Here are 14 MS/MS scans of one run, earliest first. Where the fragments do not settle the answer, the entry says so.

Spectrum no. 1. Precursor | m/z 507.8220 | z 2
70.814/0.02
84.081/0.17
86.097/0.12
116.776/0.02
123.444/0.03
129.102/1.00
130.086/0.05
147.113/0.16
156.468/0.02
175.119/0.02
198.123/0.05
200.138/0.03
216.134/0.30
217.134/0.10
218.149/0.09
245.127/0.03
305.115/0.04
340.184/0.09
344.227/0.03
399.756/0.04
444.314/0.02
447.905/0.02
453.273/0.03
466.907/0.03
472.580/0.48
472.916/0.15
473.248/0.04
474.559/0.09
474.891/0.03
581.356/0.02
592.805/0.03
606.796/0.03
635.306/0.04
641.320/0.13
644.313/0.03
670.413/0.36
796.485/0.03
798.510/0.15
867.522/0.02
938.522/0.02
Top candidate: SKKPELIAK with an M+1 precursor
Confidence: very high, 99%
Formula: C46H84N12O13
Calculated mass: 1012.6281 Da
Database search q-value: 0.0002
Source protein: Elongation factor 1-beta (PSYICH_LOCUS2090, A0A9P0CE77)
Measured neutral mass: 1013.629 Da (M+1 peak)
Annotated peaks: 129.102 -> y1-18, 670.413 -> y6, 216.134 -> b2, 84.081 -> imm. K-17, 147.113 -> y1, 798.510 -> y7, 86.097 -> imm. L/I, 218.149 -> y2, 340.184 -> int(PEL), 130.086 -> y1-17, 198.123 -> b2-18, 399.756 -> y7^2+, 344.227 -> b3, 453.273 -> int(PELI), 796.485 -> b7, 200.138 -> y2-18, 867.522 -> b8, 444.314 -> y4

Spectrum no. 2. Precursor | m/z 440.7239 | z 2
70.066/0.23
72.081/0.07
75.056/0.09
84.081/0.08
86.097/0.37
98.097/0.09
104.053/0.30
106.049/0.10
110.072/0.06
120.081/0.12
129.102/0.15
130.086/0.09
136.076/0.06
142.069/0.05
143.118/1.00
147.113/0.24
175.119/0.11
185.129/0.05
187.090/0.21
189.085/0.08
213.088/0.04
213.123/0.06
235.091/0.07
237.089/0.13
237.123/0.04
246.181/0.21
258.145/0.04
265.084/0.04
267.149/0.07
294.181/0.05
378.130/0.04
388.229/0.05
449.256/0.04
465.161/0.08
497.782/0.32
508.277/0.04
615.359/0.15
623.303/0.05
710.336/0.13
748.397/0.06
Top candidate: (+57.02)-ISDFDVK
Confidence: high, 85%
Close rivals: none of these, very low, 15%
Formula: C39H61N9O14
Calculated mass: 879.4338 Da
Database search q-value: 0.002
Source protein: Multifunctional fusion protein (PSYICH_LOCUS15693, A0A9P0GGQ2)
Measured neutral mass: 879.433 Da
Annotated peaks: 143.118 -> a1, 86.097 -> imm. L/I, 147.113 -> y1, 246.181 -> y2, 129.102 -> y1-18, 710.336 -> y6, 120.081 -> imm. F, 130.086 -> y1-17, 84.081 -> imm. K-17, 465.161 -> int(SDFD), 72.081 -> imm. V, 623.303 -> y5, 508.277 -> y4, 378.130 -> int(DFD), 258.145 -> b2

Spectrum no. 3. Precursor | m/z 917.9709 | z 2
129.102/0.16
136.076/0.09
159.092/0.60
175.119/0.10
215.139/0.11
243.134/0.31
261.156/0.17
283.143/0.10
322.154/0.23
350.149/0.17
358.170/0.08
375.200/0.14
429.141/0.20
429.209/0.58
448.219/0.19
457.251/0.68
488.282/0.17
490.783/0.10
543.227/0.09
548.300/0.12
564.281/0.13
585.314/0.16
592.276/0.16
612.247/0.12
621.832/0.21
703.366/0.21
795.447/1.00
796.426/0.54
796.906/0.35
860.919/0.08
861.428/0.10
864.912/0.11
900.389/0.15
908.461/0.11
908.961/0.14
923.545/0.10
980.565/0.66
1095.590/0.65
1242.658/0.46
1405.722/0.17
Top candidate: IEWYFN(+0.98)GKPIQPANR with an M+1 precursor
Confidence: high, 90%
Formula: C86H124N22O23
Calculated mass: 1832.9210 Da
Source protein: Titin (PSYICH_LOCUS13344, A0A9P0D1M7)
Measured neutral mass: 1833.927 Da (M+1 peak)
Annotated peaks: 795.447 -> y7, 457.251 -> y4, 980.565 -> y9, 1095.590 -> y10, 159.092 -> imm. W, 429.209 -> b3, 1242.658 -> y11, 243.134 -> b2, 322.154 -> int(WY-28), 703.366 -> y12^2+, 621.832 -> y11^2+, 448.219 -> int(FN(+0.98)GK), 350.149 -> int(WY), 1405.722 -> y12, 585.314 -> y5, 592.276 -> b4, 908.961 -> precursor-17^2+, 564.281 -> a4, 548.300 -> y10^2+, 612.247 -> int(WYFN(+0.98)), 908.461 -> precursor-18^2+, 215.139 -> a2, 923.545 -> y8, 175.119 -> y1, 861.428 -> y14^2+ isotope, 490.783 -> y9^2+, 136.076 -> imm. Y, 860.919 -> y14^2+

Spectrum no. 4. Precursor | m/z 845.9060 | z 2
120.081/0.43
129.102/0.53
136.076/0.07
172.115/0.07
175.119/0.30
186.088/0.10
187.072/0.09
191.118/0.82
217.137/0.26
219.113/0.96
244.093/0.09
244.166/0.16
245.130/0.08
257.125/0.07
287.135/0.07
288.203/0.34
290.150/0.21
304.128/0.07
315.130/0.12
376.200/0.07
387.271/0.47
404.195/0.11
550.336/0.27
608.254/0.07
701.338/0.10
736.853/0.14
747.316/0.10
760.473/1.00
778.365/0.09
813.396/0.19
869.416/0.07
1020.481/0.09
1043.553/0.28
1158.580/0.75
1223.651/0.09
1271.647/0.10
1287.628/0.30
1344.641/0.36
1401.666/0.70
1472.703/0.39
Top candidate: AFAGGEDN(-17.03)GEPLYVIR
Confidence: moderate, 70%
Close rivals: none of these, very low, 30%
Measured neutral mass: 1689.797 Da
Annotated peaks: 760.473 -> y6, 219.113 -> b2, 191.118 -> a2, 1158.580 -> y10, 1401.666 -> y13, 387.271 -> y3, 120.081 -> imm. F, 1472.703 -> y14, 1344.641 -> y12, 288.203 -> y2, 1287.628 -> y11, 175.119 -> y1, 1043.553 -> y9, 550.336 -> y4, 290.150 -> b3, 736.853 -> y14^2+, 315.130 -> int(AGGE), 404.195 -> b5, 701.338 -> y13^2+, 186.088 -> int(AGG), 187.072 -> int(GE), 244.093 -> int(GGE), 136.076 -> imm. Y, 376.200 -> a5

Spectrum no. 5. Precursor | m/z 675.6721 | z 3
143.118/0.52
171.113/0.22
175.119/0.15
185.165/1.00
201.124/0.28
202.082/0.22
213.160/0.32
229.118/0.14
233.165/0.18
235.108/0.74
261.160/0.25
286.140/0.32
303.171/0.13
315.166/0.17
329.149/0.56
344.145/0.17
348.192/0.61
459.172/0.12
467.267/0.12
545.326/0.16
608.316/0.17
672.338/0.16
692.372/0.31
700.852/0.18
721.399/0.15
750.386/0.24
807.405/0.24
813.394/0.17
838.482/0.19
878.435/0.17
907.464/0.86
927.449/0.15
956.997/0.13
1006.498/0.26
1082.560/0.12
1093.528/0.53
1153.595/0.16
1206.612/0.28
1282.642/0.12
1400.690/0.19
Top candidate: AVDLDDLEADEGHVLTGVR with an M+1 precursor
Confidence: high, 90%
Formula: C85H138N24O33
Calculated mass: 2022.9858 Da
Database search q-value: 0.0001
Source protein: Uncharacterized protein (PSYICH_LOCUS8736, A0A9P0GG16)
Measured neutral mass: 2023.994 Da (M+1 peak)
Annotated peaks: 143.118 -> a2, 286.140 -> b3, 171.113 -> b2, 838.482 -> y8, 813.394 -> y15^2+, 1153.595 -> y11, 175.119 -> y1, 927.449 -> y17^2+, 1282.642 -> y12, 1082.560 -> y10

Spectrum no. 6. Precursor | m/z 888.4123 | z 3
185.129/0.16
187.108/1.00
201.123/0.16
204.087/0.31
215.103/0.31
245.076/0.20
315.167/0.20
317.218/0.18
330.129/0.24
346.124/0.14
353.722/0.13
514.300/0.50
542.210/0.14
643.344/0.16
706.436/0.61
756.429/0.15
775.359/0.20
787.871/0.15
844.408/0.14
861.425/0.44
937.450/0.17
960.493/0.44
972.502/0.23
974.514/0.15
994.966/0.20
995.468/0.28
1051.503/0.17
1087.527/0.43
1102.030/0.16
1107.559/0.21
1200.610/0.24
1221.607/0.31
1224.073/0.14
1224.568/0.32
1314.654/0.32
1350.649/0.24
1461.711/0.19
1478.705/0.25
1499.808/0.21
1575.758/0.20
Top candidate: DVDETIDWINEKDEALNNDDLGK with an M+2 precursor
Confidence: high, 90%
Formula: C112H173N29O46
Calculated mass: 2660.2089 Da
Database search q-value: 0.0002
Source protein: Spectrin alpha chain (PSYICH_LOCUS6512, A0A9P0G8J2)
Measured neutral mass: 2662.215 Da (M+2 peak)
Annotated peaks: 187.108 -> a2, 1224.568 -> y21^2+ isotope, 215.103 -> b2, 995.468 -> y17^2+ isotope, 330.129 -> b3, 994.966 -> y17^2+, 775.359 -> y7, 317.218 -> y3, 937.450 -> y16^2+, 1051.503 -> y18^2+, 1102.030 -> y19^2+, 787.871 -> y14^2+, 346.124 -> int(DET), 1224.073 -> y21^2+, 542.210 -> b5-18, 844.408 -> y15^2+

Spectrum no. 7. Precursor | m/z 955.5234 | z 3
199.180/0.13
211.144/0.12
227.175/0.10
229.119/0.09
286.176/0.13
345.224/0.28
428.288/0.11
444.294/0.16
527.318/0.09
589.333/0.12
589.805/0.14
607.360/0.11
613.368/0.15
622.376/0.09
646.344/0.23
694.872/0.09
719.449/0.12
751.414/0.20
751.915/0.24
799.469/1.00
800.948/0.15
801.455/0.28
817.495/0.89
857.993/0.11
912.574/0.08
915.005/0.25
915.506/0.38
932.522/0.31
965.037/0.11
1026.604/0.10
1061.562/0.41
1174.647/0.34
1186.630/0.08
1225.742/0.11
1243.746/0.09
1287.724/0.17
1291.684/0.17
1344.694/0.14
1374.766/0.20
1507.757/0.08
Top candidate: IIELLHVPLQSIYGTC(+57.02)NIPINTNIK with an M+1 precursor
Confidence: high, 90%
Formula: C130H215N33O37S
Calculated mass: 2862.5677 Da
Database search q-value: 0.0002
Source protein: Nudix hydrolase domain-containing protein (PSYICH_LOCUS15711, A0A9P0DF76)
Measured neutral mass: 2863.548 Da (M+1 peak)
Annotated peaks: 799.469 -> y7, 613.368 -> b11-18^2+, 1344.694 -> y12, 199.180 -> a2, 589.333 -> y5, 719.449 -> b6, 1225.742 -> b11-18, 227.175 -> b2, 1026.604 -> y9, 622.376 -> b11^2+, 1243.746 -> b11, 1186.630 -> y10, 1507.757 -> y13

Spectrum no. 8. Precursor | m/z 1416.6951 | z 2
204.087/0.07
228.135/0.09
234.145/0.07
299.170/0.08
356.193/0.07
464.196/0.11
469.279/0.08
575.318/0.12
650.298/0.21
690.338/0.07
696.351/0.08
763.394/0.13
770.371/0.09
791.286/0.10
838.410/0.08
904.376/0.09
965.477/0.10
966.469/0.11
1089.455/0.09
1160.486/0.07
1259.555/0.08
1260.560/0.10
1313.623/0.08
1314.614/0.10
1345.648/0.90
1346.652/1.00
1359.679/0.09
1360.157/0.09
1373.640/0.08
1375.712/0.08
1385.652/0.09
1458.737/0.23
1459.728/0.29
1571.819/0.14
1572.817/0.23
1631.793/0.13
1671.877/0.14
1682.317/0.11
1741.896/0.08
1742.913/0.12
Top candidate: LDAC(+57.02)SDEINAAVIIPGEEGIISVSDDK with an M+2 precursor
Confidence: high, 90%
Formula: C119H196N30O47S
Calculated mass: 2829.3590 Da
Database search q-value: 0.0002
Source protein: FYVE-type domain-containing protein (PSYICH_LOCUS6084, A0A9P0CK12)
Measured neutral mass: 2831.376 Da (M+2 peak)
Annotated peaks: 1346.652 -> y13 isotope, 1345.648 -> y13, 1459.728 -> y14 isotope, 1572.817 -> y15 isotope, 1458.737 -> y14, 650.298 -> y6, 1571.819 -> y15, 763.394 -> y7, 1742.913 -> y17 isotope, 464.196 -> y4, 1260.560 -> b12 isotope, 791.286 -> b7, 1089.455 -> b10, 904.376 -> b8, 1741.896 -> y17, 1259.555 -> b12, 299.170 -> int(INA), 356.193 -> int(NAAV), 1160.486 -> b11

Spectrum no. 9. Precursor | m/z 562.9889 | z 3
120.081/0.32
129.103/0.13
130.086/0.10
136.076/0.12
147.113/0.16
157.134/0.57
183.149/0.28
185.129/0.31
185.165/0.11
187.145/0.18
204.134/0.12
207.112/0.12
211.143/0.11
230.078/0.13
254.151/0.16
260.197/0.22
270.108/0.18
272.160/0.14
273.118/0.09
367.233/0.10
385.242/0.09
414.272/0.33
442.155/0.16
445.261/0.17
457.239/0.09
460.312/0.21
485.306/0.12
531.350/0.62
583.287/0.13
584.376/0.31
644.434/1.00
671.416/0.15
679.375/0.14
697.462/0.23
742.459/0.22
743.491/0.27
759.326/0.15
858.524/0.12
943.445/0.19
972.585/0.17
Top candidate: ALSGQGSINDVIASILK with an M+1 precursor
Confidence: very high, 99%
Formula: C73H128N20O25
Calculated mass: 1684.9359 Da
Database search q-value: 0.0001
Source protein: Uncharacterized protein (PSYICH_LOCUS576, A0A9P0CCF4)
Measured neutral mass: 1685.945 Da (M+1 peak)
Annotated peaks: 644.434 -> y6, 531.350 -> y5, 157.134 -> a2, 185.129 -> b2, 743.491 -> y7, 260.197 -> y2, 460.312 -> y4, 943.445 -> b10, 187.145 -> y3^2+, 972.585 -> y9, 147.113 -> y1, 254.151 -> b3-18, 679.375 -> y13^2+, 272.160 -> b3, 583.287 -> b7-18, 230.078 -> int(ND), 129.103 -> y1-18, 858.524 -> y8, 130.086 -> y1-17, 385.242 -> int(IASI), 273.118 -> int(SGQ), 457.239 -> b5

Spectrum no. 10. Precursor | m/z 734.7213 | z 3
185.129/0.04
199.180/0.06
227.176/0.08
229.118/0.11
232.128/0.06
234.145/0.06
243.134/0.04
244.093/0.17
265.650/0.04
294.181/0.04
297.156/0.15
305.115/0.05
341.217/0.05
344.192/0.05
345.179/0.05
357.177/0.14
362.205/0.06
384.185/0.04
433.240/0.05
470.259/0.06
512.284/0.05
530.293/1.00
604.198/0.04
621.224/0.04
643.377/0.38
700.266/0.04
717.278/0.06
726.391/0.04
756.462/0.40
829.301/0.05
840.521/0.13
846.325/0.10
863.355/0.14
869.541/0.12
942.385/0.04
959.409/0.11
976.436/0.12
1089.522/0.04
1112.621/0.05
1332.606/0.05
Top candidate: YDNNNLEILDQLLLPAQSK with an M+1 precursor
Confidence: very high, 99%
Formula: C97H157N25O33
Calculated mass: 2200.1376 Da
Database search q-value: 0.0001
Source protein: Methylthioribose-1-phosphate isomerase (PSYICH_LOCUS11207, A0A9P0D2R9)
Measured neutral mass: 2201.142 Da (M+1 peak)
Annotated peaks: 530.293 -> y5, 756.462 -> y7, 643.377 -> y6, 244.093 -> int(DQ), 297.156 -> int(PAQ), 357.177 -> int(NLE), 863.355 -> b7, 869.541 -> y8, 976.436 -> b8, 959.409 -> b8-17, 229.118 -> int(LD), 846.325 -> b7-17, 227.176 -> int(IL), 362.205 -> y3, 199.180 -> int(IL-28), 470.259 -> int(NLEI), 717.278 -> b6-17, 234.145 -> y2, 345.179 -> y3-17, 1332.606 -> b11, 433.240 -> y4, 512.284 -> y5-18, 344.192 -> y3-18, 1112.621 -> y10, 621.224 -> b5, 384.185 -> int(PAQS), 265.650 -> y5^2+, 604.198 -> b5-17, 1089.522 -> b9, 243.134 -> int(LE)

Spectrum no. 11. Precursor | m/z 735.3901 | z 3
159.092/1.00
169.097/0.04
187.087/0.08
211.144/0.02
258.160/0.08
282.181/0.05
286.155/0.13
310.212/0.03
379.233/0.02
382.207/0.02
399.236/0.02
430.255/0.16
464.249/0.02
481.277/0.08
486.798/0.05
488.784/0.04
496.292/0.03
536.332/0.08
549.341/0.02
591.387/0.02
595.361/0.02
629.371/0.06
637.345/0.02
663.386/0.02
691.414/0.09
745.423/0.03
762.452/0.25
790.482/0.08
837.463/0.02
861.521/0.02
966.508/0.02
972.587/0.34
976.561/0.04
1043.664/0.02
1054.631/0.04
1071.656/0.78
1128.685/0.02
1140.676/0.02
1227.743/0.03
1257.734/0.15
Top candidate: no reliable match
Measured neutral mass: 2203.148 Da

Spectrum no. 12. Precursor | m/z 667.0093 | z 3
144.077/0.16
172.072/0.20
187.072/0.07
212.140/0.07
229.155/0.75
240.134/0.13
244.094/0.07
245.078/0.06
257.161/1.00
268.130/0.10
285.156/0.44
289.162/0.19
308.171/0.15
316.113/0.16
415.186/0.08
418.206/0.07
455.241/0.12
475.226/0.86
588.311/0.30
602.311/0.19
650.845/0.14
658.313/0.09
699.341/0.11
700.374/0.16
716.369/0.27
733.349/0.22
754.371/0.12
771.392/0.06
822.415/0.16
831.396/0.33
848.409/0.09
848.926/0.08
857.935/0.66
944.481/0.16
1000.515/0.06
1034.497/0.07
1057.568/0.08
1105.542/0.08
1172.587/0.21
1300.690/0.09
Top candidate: (+57.02)-NLADEVKDLLDQIGEGGR
Confidence: high, 85%
Close rivals: none of these, very low, 15%
Formula: C83H139N25O32
Calculated mass: 1998.0018 Da
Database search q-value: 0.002
Source protein: Myosin heavy chain, muscle (PSYICH_LOCUS1747, A0A9P0CBR1)
Measured neutral mass: 1998.006 Da
Annotated peaks: 257.161 -> a2, 475.226 -> y5, 857.935 -> y16^2+, 285.156 -> b2, 831.396 -> y8, 588.311 -> y6, 716.369 -> y7, 1172.587 -> y11, 172.072 -> b1, 289.162 -> y3, 144.077 -> a1, 944.481 -> y9, 822.415 -> y15^2+, 700.374 -> y13^2+, 316.113 -> int(ADE), 650.845 -> y12^2+, 268.130 -> b2-17, 1300.690 -> y12, 1057.568 -> y10, 848.926 -> y16-18^2+, 415.186 -> int(ADEV), 187.072 -> int(AD), 244.094 -> int(DQ), 418.206 -> y4, 245.078 -> int(DE)

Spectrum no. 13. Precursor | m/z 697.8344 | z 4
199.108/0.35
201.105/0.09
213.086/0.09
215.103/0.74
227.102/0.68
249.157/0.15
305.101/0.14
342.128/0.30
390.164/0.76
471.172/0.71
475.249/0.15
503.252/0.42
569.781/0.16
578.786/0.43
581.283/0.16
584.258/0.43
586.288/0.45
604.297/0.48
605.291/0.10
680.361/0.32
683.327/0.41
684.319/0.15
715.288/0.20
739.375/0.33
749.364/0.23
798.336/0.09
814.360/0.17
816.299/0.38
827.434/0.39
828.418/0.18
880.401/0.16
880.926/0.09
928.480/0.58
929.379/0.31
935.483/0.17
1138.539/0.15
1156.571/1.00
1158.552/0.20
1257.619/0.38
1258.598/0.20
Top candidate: DVMPDEEIVPEYLTPMTFQEYLK with an M+1 precursor
Confidence: high, 90%
Formula: C127H191N25O41S2
Calculated mass: 2786.3071 Da
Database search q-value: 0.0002
Source protein: Uncharacterized protein (PSYICH_LOCUS1754, A0A9P0CJC7)
Measured neutral mass: 2787.308 Da (M+1 peak)
Annotated peaks: 1156.571 -> y9, 390.164 -> int(PEY), 215.103 -> b2, 471.172 -> int(PDEE), 928.480 -> y7, 604.297 -> int(PEYLT), 578.786 -> y9^2+, 584.258 -> int(PDEEI), 503.252 -> int(PEYL), 683.327 -> int(PDEEIV), 827.434 -> y6, 816.299 -> b7, 1257.619 -> y10, 680.361 -> y5, 929.379 -> b8, 342.128 -> int(PDE), 569.781 -> y9-18^2+

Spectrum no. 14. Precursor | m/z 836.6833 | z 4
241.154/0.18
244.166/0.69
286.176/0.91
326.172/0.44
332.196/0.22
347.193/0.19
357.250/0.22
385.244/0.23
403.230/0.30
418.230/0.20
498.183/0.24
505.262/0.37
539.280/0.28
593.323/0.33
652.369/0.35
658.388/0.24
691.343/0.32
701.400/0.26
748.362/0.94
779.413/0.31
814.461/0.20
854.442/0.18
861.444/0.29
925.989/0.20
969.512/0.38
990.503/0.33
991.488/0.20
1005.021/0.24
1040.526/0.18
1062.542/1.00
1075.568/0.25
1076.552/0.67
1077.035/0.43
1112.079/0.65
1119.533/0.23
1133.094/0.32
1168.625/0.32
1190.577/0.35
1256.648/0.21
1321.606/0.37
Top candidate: LAFLNVQAAQEALPDIVNIMAEELGWSAAEK with an M+2 precursor
Confidence: high, 85%
Close rivals: none of these, very low, 15%
Formula: C150H237N37O47S
Calculated mass: 3340.7013 Da
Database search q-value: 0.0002
Source protein: Glycerol-3-phosphate dehydrogenase (PSYICH_LOCUS5953, A0A9P0CNW8)
Measured neutral mass: 3342.704 Da (M+2 peak)
Annotated peaks: 748.362 -> y7, 326.172 -> int(LPD), 505.262 -> y5, 1321.606 -> y12, 652.369 -> int(PDIVNI), 1190.577 -> y11, 990.503 -> y9, 691.343 -> y6, 861.444 -> y8, 539.280 -> int(PDIVN), 658.388 -> b6, 1119.533 -> y10, 332.196 -> b3, 1256.648 -> b12, 418.230 -> y4, 347.193 -> y3

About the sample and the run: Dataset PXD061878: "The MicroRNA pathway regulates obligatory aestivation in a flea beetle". Taxonomy: Psylliodes chrysocephalus. Recorded for this sample: material: whole body, adult females (pool of 4). Digested with trypsin. The spectra come from Q Exactive, and fragmentation was by HCD.